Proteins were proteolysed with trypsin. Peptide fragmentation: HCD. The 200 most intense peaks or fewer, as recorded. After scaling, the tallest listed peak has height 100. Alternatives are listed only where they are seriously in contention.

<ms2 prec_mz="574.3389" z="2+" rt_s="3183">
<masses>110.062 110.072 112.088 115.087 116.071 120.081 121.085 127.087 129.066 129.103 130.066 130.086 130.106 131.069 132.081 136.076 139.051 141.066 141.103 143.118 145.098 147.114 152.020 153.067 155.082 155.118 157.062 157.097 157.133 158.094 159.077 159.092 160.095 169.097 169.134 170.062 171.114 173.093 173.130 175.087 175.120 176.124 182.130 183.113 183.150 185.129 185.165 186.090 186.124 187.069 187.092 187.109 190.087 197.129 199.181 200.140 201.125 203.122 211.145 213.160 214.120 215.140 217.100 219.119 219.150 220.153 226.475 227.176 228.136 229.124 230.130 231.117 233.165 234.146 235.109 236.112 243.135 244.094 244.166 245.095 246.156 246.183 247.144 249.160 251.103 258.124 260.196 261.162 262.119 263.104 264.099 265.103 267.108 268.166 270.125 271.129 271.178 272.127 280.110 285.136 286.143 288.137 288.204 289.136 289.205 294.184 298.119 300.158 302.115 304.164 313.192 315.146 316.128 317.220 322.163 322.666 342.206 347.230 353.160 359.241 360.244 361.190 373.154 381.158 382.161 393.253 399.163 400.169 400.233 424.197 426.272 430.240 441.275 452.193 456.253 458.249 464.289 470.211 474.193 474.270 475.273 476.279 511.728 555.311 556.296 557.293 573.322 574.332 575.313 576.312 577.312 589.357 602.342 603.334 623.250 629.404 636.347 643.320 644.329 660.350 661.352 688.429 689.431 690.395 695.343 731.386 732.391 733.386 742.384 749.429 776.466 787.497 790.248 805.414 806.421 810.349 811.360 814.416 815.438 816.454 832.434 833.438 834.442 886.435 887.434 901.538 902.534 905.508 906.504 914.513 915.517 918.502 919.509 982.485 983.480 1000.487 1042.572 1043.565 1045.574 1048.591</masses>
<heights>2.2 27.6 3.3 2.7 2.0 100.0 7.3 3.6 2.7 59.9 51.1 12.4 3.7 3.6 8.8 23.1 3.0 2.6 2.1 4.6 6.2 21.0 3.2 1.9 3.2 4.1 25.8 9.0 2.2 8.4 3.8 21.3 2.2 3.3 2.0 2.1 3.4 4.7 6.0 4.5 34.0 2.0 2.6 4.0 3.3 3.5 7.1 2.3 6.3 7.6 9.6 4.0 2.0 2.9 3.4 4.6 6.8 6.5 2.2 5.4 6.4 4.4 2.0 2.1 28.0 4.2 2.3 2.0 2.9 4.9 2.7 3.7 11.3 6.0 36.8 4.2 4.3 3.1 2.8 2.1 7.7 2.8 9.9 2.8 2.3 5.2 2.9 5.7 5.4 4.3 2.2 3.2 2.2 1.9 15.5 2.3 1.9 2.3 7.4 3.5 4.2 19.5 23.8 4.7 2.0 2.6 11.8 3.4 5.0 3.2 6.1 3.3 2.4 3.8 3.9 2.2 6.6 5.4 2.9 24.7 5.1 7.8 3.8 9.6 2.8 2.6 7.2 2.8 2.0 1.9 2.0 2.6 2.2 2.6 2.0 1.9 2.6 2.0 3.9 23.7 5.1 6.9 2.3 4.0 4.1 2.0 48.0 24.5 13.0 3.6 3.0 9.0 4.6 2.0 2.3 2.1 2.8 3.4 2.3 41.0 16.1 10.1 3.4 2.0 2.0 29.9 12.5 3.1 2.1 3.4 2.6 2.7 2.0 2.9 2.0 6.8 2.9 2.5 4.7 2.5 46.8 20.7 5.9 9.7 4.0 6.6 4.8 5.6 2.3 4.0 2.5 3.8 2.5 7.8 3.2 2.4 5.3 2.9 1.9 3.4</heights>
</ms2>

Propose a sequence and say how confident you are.
VFNVVIEISK
Estimated confidence: near certain, 99%

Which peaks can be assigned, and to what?
120.081 = F immonium; 121.085 = F immonium iso1; 129.103 = y1-H2O; 130.086 = y1-NH3; 130.106 = y1-H2O iso1; 147.114 = y1; 219.150 = a2; 220.153 = a2 iso1; 234.146 = y2; 247.144 = b2; 342.206 = internal-VIE; 347.230 = y3; 361.190 = b3; 426.272 = internal-NVVI; 441.275 = internal-VVIE; 476.279 = y4; 589.357 = y5; 688.429 = y6; 689.431 = y6 iso1; 787.497 = y7; 901.538 = y8; 902.534 = y8 iso1
Apparently also in the isolation window: DFGSYDAFVK, charge 2, m/z 574.77; its peaks: 246.183 = y2; 263.104 = b2; 393.253 = y3; 464.289 = y4; 742.384 = y6; 886.435 = y8